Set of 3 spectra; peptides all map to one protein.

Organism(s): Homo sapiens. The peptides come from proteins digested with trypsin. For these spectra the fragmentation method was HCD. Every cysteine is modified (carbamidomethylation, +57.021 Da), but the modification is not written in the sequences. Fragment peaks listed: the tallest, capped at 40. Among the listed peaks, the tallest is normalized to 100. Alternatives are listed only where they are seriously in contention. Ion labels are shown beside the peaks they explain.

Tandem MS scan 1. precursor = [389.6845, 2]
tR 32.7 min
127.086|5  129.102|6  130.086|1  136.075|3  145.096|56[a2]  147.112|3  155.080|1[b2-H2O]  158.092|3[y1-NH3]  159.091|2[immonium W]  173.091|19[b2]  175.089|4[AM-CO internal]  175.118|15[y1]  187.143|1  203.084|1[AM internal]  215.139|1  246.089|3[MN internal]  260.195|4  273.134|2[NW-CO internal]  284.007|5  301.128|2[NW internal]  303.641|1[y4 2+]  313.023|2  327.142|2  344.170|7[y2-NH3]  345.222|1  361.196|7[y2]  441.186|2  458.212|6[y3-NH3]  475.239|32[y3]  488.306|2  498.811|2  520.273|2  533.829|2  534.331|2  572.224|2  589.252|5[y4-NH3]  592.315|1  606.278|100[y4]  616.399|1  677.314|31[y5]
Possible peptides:
* TAMNWR (0.99)

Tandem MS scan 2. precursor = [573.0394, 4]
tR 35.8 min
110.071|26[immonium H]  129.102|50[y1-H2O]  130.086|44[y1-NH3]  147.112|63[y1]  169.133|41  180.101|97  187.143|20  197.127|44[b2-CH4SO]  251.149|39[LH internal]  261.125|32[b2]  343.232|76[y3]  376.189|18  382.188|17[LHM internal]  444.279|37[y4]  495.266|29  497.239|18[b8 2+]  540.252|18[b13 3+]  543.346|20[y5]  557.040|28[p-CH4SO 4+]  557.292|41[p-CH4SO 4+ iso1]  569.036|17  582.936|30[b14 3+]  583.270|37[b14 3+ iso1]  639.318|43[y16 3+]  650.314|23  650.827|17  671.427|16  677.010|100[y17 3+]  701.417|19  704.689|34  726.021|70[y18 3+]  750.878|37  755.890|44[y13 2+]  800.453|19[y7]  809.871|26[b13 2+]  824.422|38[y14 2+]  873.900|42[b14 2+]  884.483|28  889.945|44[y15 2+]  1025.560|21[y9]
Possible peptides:
* LM[Oxidation]LHMHVDRDPQEQVTPVK (0.95)

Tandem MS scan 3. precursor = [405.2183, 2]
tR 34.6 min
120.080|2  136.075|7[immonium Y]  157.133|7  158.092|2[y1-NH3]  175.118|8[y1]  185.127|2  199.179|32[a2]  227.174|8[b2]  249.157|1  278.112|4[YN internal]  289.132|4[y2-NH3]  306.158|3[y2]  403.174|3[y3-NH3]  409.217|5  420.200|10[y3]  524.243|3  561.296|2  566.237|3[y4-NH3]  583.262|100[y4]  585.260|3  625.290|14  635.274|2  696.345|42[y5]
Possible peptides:
* ILYNMR (0.99)

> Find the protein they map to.
Inositol 1,4,5-trisphosphate-gated calcium channel ITPR1 (ITPR1, Q14643).